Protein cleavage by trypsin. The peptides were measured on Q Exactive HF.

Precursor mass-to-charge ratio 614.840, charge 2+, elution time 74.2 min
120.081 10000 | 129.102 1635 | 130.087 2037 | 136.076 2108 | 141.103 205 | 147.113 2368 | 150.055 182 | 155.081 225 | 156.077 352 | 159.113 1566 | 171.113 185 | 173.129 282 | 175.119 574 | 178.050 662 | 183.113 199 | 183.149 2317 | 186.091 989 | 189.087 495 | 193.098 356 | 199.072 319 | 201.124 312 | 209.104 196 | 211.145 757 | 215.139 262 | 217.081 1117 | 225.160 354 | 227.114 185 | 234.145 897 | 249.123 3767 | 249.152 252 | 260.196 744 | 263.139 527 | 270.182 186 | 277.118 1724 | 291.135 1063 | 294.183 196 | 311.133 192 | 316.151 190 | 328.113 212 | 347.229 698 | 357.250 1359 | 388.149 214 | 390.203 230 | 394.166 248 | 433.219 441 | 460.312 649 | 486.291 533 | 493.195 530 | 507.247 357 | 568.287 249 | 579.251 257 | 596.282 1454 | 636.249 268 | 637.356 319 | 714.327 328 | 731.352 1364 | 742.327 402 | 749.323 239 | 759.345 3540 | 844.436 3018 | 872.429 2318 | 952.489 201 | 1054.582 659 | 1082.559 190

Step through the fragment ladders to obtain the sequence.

Charge 2+ and m/z 614.840 put the neutral mass of the precursor at 1227.665 Da.

The y-ion series, read from the C-terminus, with a start of 19.018 (water plus a proton):
y1 147.113: +128.095 = K
y2 260.196: +113.083 = L/I
y3 357.250: +97.054 = P
Going from the last y ion to the whole peptide (MH+): 871.42 = an open gap

Reading the b ions from the N-terminus, with a proton (1.007) as the start:
b? 433.219: +432.212 = an open gap
b? 596.282: +163.063 = Y
b? 759.345: +163.063 = Y
b? 872.429: +113.084 = L/I
b? 1082.559: +210.130 = a gap that fits L/I + P (order open)
Last b ion to MH+ minus water: 128.10 = K

The steps fix {432.212}YYLPLK, where a mass stands for residues that they leave open. Read L as L or I.

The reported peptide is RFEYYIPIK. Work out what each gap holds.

RFE weighs 432.212, for the gap of 432.212.
Whole peptide: calculated 1227.665 Da, measured 1227.665.

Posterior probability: 0.99
Matched peaks:
y(1)	147.113
y(2)	260.196
y(3)	357.250
b(3)	433.219
b(4)	596.282
b(5)	759.345
b(6)	872.429
b(8)	1082.559
y(1)-H2O	129.102
y(1)-NH3	130.087
b(4)-NH3	579.251
a(4)	568.287
a(5)	731.352
a(6)	844.436
IP-CO internal	183.149
IP internal	211.145
FE-CO internal	249.123
FE internal	277.118
immonium F	120.081
immonium Y	136.076